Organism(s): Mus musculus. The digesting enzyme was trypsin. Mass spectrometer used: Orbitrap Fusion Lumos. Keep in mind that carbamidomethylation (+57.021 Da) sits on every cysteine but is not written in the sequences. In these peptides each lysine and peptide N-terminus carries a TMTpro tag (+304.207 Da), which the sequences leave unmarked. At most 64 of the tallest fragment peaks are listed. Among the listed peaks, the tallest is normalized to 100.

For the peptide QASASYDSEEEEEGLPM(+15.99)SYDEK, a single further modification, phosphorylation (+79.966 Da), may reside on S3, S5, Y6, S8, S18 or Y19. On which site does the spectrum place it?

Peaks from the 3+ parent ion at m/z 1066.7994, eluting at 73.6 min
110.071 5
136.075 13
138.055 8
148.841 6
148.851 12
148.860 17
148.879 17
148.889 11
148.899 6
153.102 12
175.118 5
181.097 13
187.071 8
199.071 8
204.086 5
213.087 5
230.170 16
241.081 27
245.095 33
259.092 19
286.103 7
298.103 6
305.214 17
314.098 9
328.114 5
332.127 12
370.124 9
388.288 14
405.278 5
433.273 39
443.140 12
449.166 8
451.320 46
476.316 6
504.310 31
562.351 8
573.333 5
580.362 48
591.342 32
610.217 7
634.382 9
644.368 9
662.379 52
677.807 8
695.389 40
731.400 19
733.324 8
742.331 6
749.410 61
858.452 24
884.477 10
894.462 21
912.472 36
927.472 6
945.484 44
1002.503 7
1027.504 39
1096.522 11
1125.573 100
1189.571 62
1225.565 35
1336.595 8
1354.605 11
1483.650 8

S8 is the site: QASASYDS(+79.97)EEEEEGLPM(+15.99)SYDEK. Supporting ion data: b6 at 912.472 and b7 at 1027.504. Fit: S8, not Y6. Supporting ion data: b5 at 749.410, b6 at 912.472 and b7 at 1027.504. Fit: S8, not S5. S8 accounts for b4 at 662.379, b5 at 749.410 and b7 at 1027.504, which S3 cannot do.

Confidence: high
Interpreted peaks: 1125.573 [y7-64], 1189.571 [y7], 749.410 [b5], 662.379 [b4], 580.362 [y2], 451.320 [y1], 945.484 [y5], 695.389 [y3], 433.273 [b1], 1027.504 [b7], 912.472 [b6], 1225.565 [b9-98], 245.095 [internal PM(+15.99)], 591.342 [b3], 504.310 [b2], 241.081 [internal EE-18], 858.452 [y4], 894.462 [b6-18], 731.400 [b5-18], 259.092 [internal EE], 305.214 [tag ion], 136.075 [imm Y], 332.127 [internal PM(+15.99)S], 1096.522 [b8-98], 1354.605 [b10-98], 884.477 [a6], 634.382 [a4], 644.368 [b4-18], 562.351 [y2-18], 187.071 [internal EG], 1483.650 [b11-98], 610.217 [internal PM(+15.99)SYD], 476.316 [a2], 927.472 [y5-18], 573.333 [b3-18], 405.278 [a1]